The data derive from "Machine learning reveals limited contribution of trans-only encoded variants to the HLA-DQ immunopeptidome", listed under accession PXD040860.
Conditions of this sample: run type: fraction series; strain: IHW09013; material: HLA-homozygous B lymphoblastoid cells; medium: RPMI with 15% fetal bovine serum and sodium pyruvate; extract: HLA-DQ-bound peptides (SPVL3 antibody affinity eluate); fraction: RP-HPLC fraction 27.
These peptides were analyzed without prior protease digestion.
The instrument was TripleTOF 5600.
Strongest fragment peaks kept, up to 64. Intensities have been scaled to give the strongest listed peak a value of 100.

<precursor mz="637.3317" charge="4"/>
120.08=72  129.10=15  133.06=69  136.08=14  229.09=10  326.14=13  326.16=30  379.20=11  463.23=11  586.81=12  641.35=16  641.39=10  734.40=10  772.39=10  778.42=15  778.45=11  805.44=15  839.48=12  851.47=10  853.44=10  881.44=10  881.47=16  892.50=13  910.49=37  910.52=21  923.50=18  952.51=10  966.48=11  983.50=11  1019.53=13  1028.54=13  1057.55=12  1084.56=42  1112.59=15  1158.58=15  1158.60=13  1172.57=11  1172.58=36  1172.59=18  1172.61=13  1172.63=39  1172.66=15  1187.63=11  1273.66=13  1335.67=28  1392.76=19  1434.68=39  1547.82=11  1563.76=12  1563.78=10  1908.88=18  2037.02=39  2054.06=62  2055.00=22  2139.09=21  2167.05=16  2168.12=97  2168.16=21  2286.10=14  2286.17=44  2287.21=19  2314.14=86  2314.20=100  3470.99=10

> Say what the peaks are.
ion	m/z
y1 +N	133.06
y3 +FV	379.20
y8	983.50
y9 +E	1112.59
b6	641.39
b8 +PT	839.48
b9 +A	910.52
b10 +F	1057.55
b11 +D	1172.61
b11++	586.81
b12 +Y	1335.67
b13 +V	1434.68
b14 +E	1563.78
b18	2055.00
b19 +L	2168.12
b19++	1084.56
b20+++ +F	772.39
b21+++ +V	805.44
y8-NH3	966.48
y19-H2O	2286.17
y19-NH3	2287.21
y20-NH3++	1172.59
b9-H2O	892.50
b18-H2O	2037.02
b18-NH3++	1019.53
precursor++	1273.66
imm. F	120.08
imm. Y	136.08

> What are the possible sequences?
GKGRELPTAFDYVEFTRSLFVN
Probability correct: 99%

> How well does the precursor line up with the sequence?
Using the theoretical m/z of 637.3314, one obtains an error of +0.5 ppm.